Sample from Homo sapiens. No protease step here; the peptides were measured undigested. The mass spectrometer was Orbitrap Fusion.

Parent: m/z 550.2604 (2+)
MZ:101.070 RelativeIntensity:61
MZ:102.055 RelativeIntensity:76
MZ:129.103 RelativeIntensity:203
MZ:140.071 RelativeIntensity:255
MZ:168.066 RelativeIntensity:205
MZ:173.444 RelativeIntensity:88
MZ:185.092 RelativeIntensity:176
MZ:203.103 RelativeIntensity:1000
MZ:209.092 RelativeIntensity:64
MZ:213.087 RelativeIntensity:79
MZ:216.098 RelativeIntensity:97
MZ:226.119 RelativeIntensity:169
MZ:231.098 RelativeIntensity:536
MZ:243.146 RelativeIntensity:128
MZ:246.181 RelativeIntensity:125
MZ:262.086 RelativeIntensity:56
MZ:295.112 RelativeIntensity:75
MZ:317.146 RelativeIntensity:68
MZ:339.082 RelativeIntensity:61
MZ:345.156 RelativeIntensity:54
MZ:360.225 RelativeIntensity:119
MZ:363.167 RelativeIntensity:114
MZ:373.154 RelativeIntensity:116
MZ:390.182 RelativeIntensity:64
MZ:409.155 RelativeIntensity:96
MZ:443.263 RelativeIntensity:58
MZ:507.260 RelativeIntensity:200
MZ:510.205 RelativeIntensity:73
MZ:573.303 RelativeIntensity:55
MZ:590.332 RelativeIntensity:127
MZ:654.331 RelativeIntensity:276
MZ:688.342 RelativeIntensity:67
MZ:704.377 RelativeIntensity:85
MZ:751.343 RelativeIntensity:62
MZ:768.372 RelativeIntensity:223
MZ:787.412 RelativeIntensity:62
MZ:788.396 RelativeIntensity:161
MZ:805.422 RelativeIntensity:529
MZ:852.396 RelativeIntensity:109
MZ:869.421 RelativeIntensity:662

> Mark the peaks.
246.181 is y_2 +KV, 360.225 is y_3 +N, 507.260 is y_4 +M(ox), 654.331 is y_5 +F, 768.372 is y_6 +N, 869.421 is y_7 +T, 231.098 is b_2 +TE, 443.263 is y_4-CH4SO, 590.332 is y_5-CH4SO, 704.377 is y_6-CH4SO, 751.343 is y_6-NH3, 805.422 is y_7-CH4SO, 852.396 is y_7-NH3, 213.087 is b_2-H2O, 203.103 is a_2, 216.098 is internal TN, 243.146 is internal NK, 262.086 is internal M(ox)N, 295.112 is internal FM(ox), 345.156 is internal TNF-H2O, 363.167 is internal TNF, 390.182 is internal M(ox)NK, 409.155 is internal NFM(ox), 510.205 is internal TNFM(ox), 102.055 is Imm-E

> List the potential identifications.
TETNFM(ox)NKV, 0.99

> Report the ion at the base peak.
m/z 203.103 = a_2; the first 2 residues (TE), charge 1+, minus CO.

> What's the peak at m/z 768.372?
m/z 768.372: y_6, the last 6 residues (NFMNKV), charge 1+.

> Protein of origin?
Carotenoid-cleaving dioxygenase, mitochondrial (BCO2, Q9BYV7), residues 193 to 201.